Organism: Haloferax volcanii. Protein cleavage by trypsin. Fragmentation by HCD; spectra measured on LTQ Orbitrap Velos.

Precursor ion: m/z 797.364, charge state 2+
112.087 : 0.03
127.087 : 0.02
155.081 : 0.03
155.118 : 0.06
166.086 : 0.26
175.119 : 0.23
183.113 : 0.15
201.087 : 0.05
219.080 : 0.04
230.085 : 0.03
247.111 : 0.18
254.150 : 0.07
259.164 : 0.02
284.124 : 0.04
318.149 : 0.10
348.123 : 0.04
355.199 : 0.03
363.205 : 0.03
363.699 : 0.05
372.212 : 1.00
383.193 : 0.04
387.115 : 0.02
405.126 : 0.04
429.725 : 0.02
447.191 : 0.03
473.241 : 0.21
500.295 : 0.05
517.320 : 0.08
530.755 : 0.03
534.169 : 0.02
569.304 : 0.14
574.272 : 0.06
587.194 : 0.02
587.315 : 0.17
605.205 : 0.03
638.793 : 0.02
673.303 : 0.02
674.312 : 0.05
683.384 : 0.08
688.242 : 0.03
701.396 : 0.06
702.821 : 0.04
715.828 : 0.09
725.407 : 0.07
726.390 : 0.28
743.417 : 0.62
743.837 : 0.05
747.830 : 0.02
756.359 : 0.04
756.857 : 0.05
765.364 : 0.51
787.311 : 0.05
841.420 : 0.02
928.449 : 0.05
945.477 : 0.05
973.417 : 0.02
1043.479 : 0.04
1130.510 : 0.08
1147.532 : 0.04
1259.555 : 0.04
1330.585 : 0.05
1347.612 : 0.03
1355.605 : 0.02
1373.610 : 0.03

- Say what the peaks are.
    112.087 immonium R-NH3
  175.119 y1+
  183.113 b2-CH4SO+
  201.087 AE internal
  219.080 M[+15.9949]A internal
  247.111 b2+
  254.150 b3-CH4SO+
  318.149 b3+
  348.123 M[+15.9949]AE internal
  383.193 b4-CH4SO+
  405.126 SDSD internal
  429.725 y7++
  447.191 b4+
  473.241 y8++
  500.295 y4-NH3+
  517.320 y4+
  530.755 y9++
  569.304 PESVR internal
  574.272 y10++
  638.793 y11++
  674.312 y12++
  715.828 y13-CH4SO++
  725.407 y6-H2O+
  726.390 y6-NH3+
  743.417 y6+
  747.830 y13++
  765.364 precursor-CH4SO++
  787.311 b8-CH4SO+
  841.420 y7-NH3+
  928.449 y8-NH3+
  945.477 y8+
  1043.479 y9-NH3+
  1130.510 y10-NH3+
  1147.532 y10+
  1259.555 y11-NH3+
  1330.585 y12-NH3+
  1347.612 y12+
  1355.605 b13-CH4SO+

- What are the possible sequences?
  VM[+15.9949]AESDSDPESVRR
Assignment confidence: 0.99
Close rivals: none close

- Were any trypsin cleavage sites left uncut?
  Yes, 1: after R13.

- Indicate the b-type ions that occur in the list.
  b2, b3 and b4.

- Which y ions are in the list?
  y1, y4, y6, y7, y8, y9, y10, y11, y12 and y13.

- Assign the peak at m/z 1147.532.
  m/z 1147.532 represents y10+, namely the last 10 residues (SDSDPESVRR), charge 1+.